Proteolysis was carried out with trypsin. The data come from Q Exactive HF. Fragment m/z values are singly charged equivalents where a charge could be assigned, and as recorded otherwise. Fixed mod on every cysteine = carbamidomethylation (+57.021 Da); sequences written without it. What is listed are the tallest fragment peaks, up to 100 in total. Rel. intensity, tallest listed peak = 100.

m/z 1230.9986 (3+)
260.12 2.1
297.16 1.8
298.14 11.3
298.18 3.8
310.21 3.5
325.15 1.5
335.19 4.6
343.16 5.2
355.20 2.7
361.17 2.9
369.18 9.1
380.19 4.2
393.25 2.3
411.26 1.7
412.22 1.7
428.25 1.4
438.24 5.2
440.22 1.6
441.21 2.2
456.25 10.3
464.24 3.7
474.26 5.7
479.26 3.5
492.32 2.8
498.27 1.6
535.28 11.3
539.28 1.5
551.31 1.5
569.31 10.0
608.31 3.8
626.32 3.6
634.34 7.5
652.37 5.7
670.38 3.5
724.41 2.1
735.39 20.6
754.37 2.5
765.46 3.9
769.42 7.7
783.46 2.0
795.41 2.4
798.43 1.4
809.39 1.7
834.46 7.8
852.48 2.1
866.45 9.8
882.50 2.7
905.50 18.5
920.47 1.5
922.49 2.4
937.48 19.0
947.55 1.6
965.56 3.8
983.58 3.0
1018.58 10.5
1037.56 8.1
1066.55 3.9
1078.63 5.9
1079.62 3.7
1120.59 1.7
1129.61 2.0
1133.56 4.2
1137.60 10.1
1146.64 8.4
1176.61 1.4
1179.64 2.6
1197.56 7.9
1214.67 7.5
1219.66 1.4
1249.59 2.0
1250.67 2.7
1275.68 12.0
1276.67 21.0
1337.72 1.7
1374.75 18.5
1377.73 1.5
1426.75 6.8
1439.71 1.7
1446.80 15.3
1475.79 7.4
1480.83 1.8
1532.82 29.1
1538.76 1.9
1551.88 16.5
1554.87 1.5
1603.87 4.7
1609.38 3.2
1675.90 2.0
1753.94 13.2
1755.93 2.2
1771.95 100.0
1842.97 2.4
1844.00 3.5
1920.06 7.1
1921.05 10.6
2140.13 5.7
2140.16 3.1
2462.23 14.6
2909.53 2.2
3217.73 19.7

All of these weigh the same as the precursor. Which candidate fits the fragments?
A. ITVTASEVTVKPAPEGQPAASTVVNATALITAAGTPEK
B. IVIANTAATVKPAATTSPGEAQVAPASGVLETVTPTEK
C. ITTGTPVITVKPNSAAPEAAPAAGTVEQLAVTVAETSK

Result: C, ITTGTPVITVKPNSAAPEAAPAAGTVEQLAVTVAETSK. b and y ions that find a matching peak: 3 for A, 4 for B and 26 for C.

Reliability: very strong
Annotated peaks:
m/z 260.12: internal TTG
m/z 297.16: internal PAAG
m/z 298.14: internal APE
m/z 298.18: b3-18
m/z 310.21: internal PVI
m/z 335.19: y3
m/z 355.20: b4-18
m/z 361.17: internal TTGT
m/z 369.18: internal AAPE
m/z 411.26: internal TPVI
m/z 441.21: internal PNSAA
m/z 456.25: b5-18
m/z 464.24: y4
m/z 474.26: b5
m/z 535.28: y5
m/z 634.34: y6
m/z 652.37: b7-18
m/z 670.38: b7
m/z 735.39: y7
m/z 765.46: b8-18
m/z 783.46: b8
m/z 834.46: y8
m/z 905.50: y9
m/z 965.56: b10-18
m/z 983.58: b10
m/z 1018.58: y10
m/z 1129.61: y11-17
m/z 1146.64: y11
m/z 1176.61: y25-17^2
m/z 1275.68: y12
m/z 1374.75: y13
m/z 1475.79: y14
m/z 1480.83: b15
m/z 1532.82: y15
m/z 1551.88: b16
m/z 1603.87: y16
m/z 1609.38: y33^2
m/z 1753.94: y18-18
m/z 1771.95: y18
m/z 1842.97: y19
m/z 1920.06: b20
m/z 2140.13: y22
m/z 3217.73: y33